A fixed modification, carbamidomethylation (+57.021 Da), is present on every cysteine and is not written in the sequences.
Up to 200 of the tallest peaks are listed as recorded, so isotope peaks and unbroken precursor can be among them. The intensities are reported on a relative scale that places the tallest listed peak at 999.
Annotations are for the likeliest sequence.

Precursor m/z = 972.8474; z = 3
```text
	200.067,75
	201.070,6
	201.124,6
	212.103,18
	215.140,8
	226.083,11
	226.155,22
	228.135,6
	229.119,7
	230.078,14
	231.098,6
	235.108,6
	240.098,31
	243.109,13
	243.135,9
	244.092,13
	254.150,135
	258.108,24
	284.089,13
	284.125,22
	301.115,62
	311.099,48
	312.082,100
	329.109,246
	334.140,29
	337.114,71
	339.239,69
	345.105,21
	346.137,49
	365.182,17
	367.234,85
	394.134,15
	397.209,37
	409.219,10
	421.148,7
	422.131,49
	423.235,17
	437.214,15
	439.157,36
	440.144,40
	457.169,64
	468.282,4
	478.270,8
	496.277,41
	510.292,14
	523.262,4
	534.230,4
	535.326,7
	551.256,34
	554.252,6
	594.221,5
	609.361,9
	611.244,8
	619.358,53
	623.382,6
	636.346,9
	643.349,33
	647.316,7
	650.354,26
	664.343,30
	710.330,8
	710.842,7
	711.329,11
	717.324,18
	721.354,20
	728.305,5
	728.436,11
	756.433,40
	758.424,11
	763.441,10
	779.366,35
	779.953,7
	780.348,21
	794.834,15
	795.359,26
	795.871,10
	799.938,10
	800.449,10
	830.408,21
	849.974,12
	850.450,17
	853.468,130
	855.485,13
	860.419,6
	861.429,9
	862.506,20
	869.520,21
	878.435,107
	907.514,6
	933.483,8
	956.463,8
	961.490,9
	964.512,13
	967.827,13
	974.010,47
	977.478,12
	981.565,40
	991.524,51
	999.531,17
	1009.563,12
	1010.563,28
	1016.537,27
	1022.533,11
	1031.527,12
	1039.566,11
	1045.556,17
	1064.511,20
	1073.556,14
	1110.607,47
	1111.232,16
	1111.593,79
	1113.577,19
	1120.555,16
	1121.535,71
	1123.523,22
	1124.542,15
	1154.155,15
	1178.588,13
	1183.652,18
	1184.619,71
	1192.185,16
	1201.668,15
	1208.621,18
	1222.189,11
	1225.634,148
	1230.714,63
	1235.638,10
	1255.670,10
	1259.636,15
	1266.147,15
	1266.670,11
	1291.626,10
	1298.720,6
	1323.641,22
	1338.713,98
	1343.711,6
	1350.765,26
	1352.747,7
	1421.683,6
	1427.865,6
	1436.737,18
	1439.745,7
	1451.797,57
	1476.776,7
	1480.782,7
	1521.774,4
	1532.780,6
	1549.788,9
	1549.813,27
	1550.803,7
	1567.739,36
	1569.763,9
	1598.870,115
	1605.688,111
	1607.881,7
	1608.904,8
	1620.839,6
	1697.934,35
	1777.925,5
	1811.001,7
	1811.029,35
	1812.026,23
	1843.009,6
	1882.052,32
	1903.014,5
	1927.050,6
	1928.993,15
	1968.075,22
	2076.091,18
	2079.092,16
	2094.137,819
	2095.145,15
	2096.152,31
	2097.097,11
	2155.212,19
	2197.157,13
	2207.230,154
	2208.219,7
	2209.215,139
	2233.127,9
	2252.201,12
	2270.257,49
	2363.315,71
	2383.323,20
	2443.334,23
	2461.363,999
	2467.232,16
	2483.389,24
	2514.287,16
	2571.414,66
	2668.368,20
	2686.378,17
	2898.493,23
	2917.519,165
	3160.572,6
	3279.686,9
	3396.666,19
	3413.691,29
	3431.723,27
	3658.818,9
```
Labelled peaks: 423.235 [y3], 619.358 [y5], 853.468 [y7], 981.565 [y8], 1110.607 [y9], 1225.634 [y10], 1338.713 [y11], 1451.797 [y12], 1598.870 [y13], 799.938 [y13++], 1697.934 [y14], 1811.029 [y15], 2094.137 [y18], 2207.230 [y19], 2363.315 [y21], 200.067 [b2], 329.109 [b3], 457.169 [b4], 611.244 [b6], 2443.334 [y22-NH3], 2571.414 [y23-NH3], 311.099 [b3-H2O], 312.082 [b3-NH3], 439.157 [b4-H2O], 440.144 [b4-NH3], 594.221 [b6-NH3], 301.115 [a3], 201.124 [internal DL-CO], 226.083 [internal NE-H2O], 226.155 [internal KP], 229.119 [internal DL], 240.098 [internal EQ-H2O], 244.092 [internal NE], 254.150 [internal PGV], 258.108 [internal EQ], 284.125 [internal PAD], 367.234 [internal PGVI], 397.209 [internal IPAD], 496.277 [internal PADLV], 535.326 [internal PGVIPA], 643.349 [internal PADLVF], 201.070 [b2 isotope], 1812.026 [y15 isotope], 2095.145 [y18 isotope], 2096.152 [y18 2nd isotope], 2208.219 [y19 isotope]
Call: [Formyl]-GNEQPGVIPADLVFIIDEKPHPVFTR (high, 85%)
PTMs: formylation on the N-terminus
Molecular formula: C134H206N34O39
Precursor error: +0.8 ppm
Bond coverage: 18 of 25
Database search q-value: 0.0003
Observed mass: 2915.520 Da

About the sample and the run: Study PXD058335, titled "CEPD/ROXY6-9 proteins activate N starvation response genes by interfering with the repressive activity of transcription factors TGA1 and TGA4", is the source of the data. Biological source: Arabidopsis thaliana. Recorded for this sample: strain: Col-0; material: root; treatment: biotin 150 µM, 1 h; extract: streptavidin pull-down of biotinylated proteins. Proteins were digested with trypsin. The instrument used was Q Exactive HF. Fragment peaks have been charge-reduced to 1+ wherever their charge could be determined.